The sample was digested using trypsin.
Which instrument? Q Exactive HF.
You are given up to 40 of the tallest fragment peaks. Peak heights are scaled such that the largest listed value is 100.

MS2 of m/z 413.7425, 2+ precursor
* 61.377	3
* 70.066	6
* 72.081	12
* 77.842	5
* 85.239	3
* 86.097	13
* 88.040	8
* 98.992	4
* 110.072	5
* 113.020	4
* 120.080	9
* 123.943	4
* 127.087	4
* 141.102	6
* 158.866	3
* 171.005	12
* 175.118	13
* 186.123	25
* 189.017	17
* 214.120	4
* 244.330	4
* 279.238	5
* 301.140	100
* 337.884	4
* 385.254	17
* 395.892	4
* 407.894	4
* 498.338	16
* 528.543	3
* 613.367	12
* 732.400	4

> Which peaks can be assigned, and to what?
ion	m/z
y1 +R	175.118
y3 +PL	385.254
y4 +I	498.338
y5 +D	613.367
b2 +NV	214.120
a2	186.123
immonium P	70.066
immonium V	72.081
immonium L/I	86.097
immonium D	88.040

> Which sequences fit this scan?
1. NVDIPLR	very high

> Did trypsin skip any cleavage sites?
No missed sites.

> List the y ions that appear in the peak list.
y1, y3, y4 and y5.

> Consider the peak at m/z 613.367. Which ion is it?
You are looking at y5 at m/z 613.367, which corresponds to the last 5 residues (DIPLR), charge 1+.